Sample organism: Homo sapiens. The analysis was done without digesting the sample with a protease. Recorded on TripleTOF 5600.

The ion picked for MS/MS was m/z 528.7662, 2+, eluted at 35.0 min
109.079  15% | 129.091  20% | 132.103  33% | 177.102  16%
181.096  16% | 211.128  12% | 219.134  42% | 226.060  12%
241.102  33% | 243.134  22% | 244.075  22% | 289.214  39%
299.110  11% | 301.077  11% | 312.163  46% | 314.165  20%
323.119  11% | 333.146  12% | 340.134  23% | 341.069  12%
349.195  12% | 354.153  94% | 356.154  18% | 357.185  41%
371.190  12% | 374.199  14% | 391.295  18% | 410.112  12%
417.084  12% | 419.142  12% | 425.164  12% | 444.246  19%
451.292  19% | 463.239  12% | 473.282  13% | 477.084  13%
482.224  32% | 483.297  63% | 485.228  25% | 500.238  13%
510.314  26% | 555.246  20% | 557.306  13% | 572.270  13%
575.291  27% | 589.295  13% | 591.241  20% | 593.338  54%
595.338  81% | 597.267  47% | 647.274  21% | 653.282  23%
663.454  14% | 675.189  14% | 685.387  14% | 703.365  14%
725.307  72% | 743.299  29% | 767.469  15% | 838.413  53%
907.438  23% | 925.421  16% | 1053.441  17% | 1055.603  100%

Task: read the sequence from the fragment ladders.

The precursor's neutral mass is 1055.518 Da, given m/z 528.7662 and charge 2+.

y series (read from the C-terminus; start 19.018, water plus a proton):
y1 132.103: +113.085 = L/I
y2 219.134: +87.031 = S
y? 575.291: +356.157 = residues left unassigned
y? 703.365: +128.074 = Q
End of the y ladder to MH+: 353.16 = residues left unassigned

The b ions, taken from the N-terminus, build up from a proton (1.007):
b? 354.153: +353.146 = residues left unassigned
b? 482.224: +128.071 = Q
b? 597.267: +115.043 = D
b? 725.307: +128.040 = Q
b? 925.421: +200.114 = tentatively L/I + S, or T + V, order unknown
End of the b ladder to MH+ - H2O: 113.09 = L/I

Across the two ladders, b 725.307 to the complement of y 219.134: 113.09 = L/I

These singly charged ions give only part of the sequence: [gap 353.146]QDQLSL. L = Leu or Ile.

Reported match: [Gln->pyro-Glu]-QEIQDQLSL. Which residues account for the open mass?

353.146: [Gln->pyro-Glu]-QEI, 353.159 by calculation
Whole peptide: calculated 1055.514 Da, measured 1055.518.

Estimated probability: 0.99
Peak identities:
| m/z | ion |
|---|---|
| 132.103 | y(1) |
| 219.134 | y(2) |
| 354.153 | b(3) |
| 371.190 | internal EIQ |
| 482.224 | b(4) |
| 485.228 | internal IQDQ |
| 557.306 | y(5)-18 |
| 575.291 | y(5) |
| 597.267 | b(5) |
| 703.365 | y(6) |
| 725.307 | b(6) |
| 838.413 | b(7) |
| 907.438 | b(8)-18 |
| 925.421 | b(8) |